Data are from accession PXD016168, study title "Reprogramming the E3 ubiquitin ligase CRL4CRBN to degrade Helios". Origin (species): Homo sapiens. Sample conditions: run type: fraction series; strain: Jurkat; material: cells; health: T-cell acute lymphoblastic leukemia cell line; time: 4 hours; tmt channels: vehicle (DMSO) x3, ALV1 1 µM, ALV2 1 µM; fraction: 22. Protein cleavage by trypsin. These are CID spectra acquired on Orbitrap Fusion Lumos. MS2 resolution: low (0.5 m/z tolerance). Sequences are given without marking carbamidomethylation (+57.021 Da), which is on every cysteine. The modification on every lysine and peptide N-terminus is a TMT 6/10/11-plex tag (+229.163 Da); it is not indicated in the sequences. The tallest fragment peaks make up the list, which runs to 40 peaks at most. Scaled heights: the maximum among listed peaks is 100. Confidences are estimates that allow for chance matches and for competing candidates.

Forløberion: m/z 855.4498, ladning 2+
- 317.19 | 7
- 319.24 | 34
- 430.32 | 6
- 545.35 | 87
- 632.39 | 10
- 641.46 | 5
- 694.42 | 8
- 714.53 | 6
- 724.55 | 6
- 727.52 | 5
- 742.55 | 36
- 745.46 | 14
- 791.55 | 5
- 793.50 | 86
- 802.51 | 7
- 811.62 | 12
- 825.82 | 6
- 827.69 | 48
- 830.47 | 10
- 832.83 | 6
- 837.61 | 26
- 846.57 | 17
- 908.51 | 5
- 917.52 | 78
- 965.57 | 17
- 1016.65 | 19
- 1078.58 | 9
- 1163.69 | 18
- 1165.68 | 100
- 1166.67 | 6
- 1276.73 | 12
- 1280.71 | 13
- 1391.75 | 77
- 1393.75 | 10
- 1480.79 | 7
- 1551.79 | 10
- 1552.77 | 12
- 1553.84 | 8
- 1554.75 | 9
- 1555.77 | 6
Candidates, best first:
* SLDSLGDVFLDSGR | 0.99
Molecular formula: C71[13C]4H121N18[15N]O26
Calculated mass: 1708.8835 Da
Backbone bonds with an ion: 11 of 13
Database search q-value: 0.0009
Organism: Homo sapiens
Neutral mass: 1708.885 Da
Termini: one end was not made by the enzyme
Residues the ladder does not order: S12-R14
Interpreted peaks:
- 317.19 | 7 "b1"
- 319.24 | 34 "y3"
- 430.32 | 6 "b2"
- 545.35 | 87 "b3"
- 632.39 | 10 "b4"
- 641.46 | 5 "?"
- 694.42 | 8 "y6"
- 714.53 | 6 "?"
- 724.55 | 6 "?"
- 727.52 | 5 "b5-H2O"
- 742.55 | 36 "?"
- 745.46 | 14 "b5"
- 791.55 | 5 "?"
- 793.50 | 86 "y7"
- 802.51 | 7 "b6"
- 811.62 | 12 "?"
- 825.82 | 6 "?"
- 827.69 | 48 "?"
- 830.47 | 10 "?"
- 832.83 | 6 "?"
- 837.61 | 26 "?"
- 846.57 | 17 "precursor-H2O(2+)"
- 908.51 | 5 "y8"
- 917.52 | 78 "b7"
- 965.57 | 17 "y9"
- 1016.65 | 19 "b8"
- 1078.58 | 9 "y10"
- 1163.69 | 18 "b9"
- 1165.68 | 100 "y11"
- 1166.67 | 6 "y11 iso1"
- 1276.73 | 12 "b10"
- 1280.71 | 13 "y12"
- 1391.75 | 77 "b11"
- 1393.75 | 10 "y13"
- 1480.79 | 7 "?"
- 1551.79 | 10 "?"
- 1552.77 | 12 "?"
- 1553.84 | 8 "?"
- 1554.75 | 9 "?"
- 1555.77 | 6 "?"